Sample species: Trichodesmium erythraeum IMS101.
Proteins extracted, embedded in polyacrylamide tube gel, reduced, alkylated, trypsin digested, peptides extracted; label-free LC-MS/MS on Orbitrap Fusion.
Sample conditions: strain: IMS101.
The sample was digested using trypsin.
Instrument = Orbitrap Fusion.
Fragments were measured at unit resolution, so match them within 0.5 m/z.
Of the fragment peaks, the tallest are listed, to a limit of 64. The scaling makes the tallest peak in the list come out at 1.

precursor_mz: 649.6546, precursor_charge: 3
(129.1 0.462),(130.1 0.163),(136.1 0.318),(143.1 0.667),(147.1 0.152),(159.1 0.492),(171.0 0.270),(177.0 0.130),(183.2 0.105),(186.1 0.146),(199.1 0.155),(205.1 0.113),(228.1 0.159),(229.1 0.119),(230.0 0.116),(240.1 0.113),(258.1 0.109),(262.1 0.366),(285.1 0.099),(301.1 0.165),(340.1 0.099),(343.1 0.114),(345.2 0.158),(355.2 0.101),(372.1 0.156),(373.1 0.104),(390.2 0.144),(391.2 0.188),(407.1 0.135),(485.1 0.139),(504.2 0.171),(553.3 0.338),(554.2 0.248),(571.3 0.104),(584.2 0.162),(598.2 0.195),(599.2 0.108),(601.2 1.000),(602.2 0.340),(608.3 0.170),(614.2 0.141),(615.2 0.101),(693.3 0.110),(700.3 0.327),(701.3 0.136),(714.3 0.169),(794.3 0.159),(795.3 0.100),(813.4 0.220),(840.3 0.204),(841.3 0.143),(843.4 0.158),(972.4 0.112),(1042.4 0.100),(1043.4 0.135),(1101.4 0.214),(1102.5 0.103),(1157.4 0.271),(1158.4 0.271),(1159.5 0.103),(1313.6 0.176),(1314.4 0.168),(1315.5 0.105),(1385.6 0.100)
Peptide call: GLSTGFAGVDNDLFYKDK
P(correct): 99%
Also possible: n/a
Theoretical neutral mass: 1945.9422 Da
Mass error: -0.1 ppm
Intensity explained: 38%
Bonds covered: 12 of 17
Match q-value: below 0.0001
From protein: NAD(P) transhydrogenase subunit beta (Tery_4703, Q10VQ8)
Protein positions: 429-446
Observed mass: 1945.942 Da
Order not shown by the fragments: G1-L2, T4-F6, G8-V9, N11-D12
Peaks accounted for:
| m/z | ion |
|---|---|
| 147.1 | y1 |
| 262.1 | y2 |
| 390.2 | y3 |
| 553.3 | y4 |
| 700.3 | y5 |
| 813.4 | y6 |
| 407.1 | y6^2+ |
| 1042.4 | y8 |
| 1157.4 | y9 |
| 1313.6 | y11 |
| 693.3 | y12^2+ |
| 171.0 | b2 |
| 258.1 | b3 |
| 843.4 | b16^2+ |
| 129.1 | y1-18 |
| 240.1 | b3-18 |
| 143.1 | a2 |
| 136.1 | imm. Y |
| 701.3 | y5 M+1 |
| 1314.4 | y11 M+1 |